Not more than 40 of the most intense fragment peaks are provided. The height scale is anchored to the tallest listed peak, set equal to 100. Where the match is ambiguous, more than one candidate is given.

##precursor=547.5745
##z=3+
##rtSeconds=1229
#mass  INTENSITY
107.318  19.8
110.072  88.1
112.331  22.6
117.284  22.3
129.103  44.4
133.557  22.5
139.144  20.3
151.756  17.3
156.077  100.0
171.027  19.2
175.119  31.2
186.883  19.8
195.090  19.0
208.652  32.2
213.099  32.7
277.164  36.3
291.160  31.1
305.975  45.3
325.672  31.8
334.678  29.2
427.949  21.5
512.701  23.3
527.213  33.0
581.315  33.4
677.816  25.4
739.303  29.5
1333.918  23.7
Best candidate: SRLSHSM[Oxidation]SPDAQDGH (90%)
Calculated monoisotopic mass: 1639.7009 Da
Error: +0.5 ppm
Matched intensity: 47%
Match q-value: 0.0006
Source protein: Cordon-bleu protein-like 1 (COBLL1, Q53SF7)
Residues: 1114-1128
Taxon: Homo sapiens
Neutral mass: 1639.702 Da
Stretches of unproven order: S1-H5, M7-S8, P9-D10, A11-D13
Interpreted peaks:
110.072 Imm-H
156.077 y1
213.099 y2
291.160 b5^2
325.672 b6-H2O^2
334.678 b6^2
527.213 y5
581.315 b5
739.303 y7

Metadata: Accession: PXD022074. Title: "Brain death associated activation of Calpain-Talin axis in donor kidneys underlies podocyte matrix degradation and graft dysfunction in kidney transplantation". Sample from Homo sapiens. Experimental condition: run type: fraction series; material: kidney cortex biopsy, pooled; fraction: gel slice 06. Protease for the digest: trypsin. Acquired on Q Exactive HF.